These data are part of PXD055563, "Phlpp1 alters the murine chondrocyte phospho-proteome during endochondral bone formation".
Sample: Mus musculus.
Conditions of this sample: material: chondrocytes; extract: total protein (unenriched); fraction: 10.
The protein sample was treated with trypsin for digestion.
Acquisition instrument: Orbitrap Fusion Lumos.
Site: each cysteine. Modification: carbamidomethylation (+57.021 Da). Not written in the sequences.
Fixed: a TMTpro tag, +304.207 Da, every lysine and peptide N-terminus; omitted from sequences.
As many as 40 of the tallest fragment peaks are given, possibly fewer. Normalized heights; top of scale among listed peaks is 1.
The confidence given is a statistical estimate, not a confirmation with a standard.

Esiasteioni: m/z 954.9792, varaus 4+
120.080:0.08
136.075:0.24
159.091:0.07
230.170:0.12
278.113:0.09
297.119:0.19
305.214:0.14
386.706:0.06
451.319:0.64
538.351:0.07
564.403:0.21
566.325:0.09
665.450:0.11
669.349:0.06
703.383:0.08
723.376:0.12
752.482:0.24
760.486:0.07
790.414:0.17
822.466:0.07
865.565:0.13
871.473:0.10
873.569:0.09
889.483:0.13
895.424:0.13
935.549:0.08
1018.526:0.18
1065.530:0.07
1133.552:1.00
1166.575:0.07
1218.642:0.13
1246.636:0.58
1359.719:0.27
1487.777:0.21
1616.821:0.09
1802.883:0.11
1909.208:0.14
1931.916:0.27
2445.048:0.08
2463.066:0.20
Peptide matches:
#1 FNHSVEDLLQEGEEADDDDIYNVLSTLK (confidence 99%)
Chemical formula: C154[13C]14H260N36[15N]4O60 | Error: +0.1 ppm | Matched intensity: 81% | Bond coverage: 18 of 27 | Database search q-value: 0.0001 | Protein: Cohesin subunit SA-1 (Stag1, Q9D3E6) | Protein's organism: Mus musculus | Precursor neutral mass: 3815.888 Da
Labelled peaks: b7 = 1133.552; y1 = 451.319; b8 = 1246.636; b9 = 1359.719; b14 = 1931.916; Imm-Y = 136.075; y4 = 752.482; y2 = 564.403; b10 = 1487.777; b19 = 2463.066; b6 = 1018.526; b4 = 790.414; tag ion = 305.214; y5 = 865.565; a8 = 1218.642; b5 = 889.483; b13 = 1802.883; y3 = 665.450; b5-H2O = 871.473; b2 = 566.325; internal YN = 278.113; b11 = 1616.821; b3 = 703.383; Imm-F = 120.080; b19-H2O = 2445.048; b4-H2O++ = 386.706